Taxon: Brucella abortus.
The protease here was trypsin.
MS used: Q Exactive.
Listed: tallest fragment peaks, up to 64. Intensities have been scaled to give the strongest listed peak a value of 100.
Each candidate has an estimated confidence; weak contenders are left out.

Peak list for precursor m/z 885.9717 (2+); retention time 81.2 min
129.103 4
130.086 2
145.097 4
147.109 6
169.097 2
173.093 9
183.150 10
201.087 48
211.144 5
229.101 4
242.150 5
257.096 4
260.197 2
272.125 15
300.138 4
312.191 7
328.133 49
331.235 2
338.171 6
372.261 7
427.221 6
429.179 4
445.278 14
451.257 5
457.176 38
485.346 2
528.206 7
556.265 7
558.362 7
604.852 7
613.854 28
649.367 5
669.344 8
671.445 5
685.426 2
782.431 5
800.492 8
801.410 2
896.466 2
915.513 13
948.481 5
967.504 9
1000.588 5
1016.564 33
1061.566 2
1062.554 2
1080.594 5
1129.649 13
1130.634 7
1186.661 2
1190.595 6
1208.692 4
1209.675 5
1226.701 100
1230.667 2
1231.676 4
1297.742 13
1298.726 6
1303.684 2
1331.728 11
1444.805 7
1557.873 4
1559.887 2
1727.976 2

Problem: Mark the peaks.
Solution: [(260.197, "y2"), (331.235, "y3"), (445.278, "y4"), (558.362, "y5"), (671.445, "y6"), (800.492, "y7"), (915.513, "y8"), (1016.564, "y9"), (1129.649, "y10"), (1226.701, "y11"), (613.854, "y11^2"), (1297.742, "y12"), (649.367, "y12^2"), (129.103, "y1-H2O"), (130.086, "y1-NH3"), (1208.692, "y11-H2O"), (1209.675, "y11-NH3"), (604.852, "y11-H2O^2"), (169.097, "int AP"), (183.150, "int PL-CO"), (201.087, "int AE"), (211.144, "int PL"), (272.125, "int AEA"), (312.191, "int PLT"), (427.221, "int PLTD"), (556.265, "int PLTDE"), (669.344, "int PLTDEL")]

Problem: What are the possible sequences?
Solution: C(+57.02)IAEAPLTDELINALK (99%)
Further peaks fit a co-eluting peptide: TALQNAASVAGLLITTEAMIAELPKK [z=3] - b2 173.093, y3 372.261, y4 485.346, y6 685.426, y9 1000.588, y12 1331.728, y13 1444.805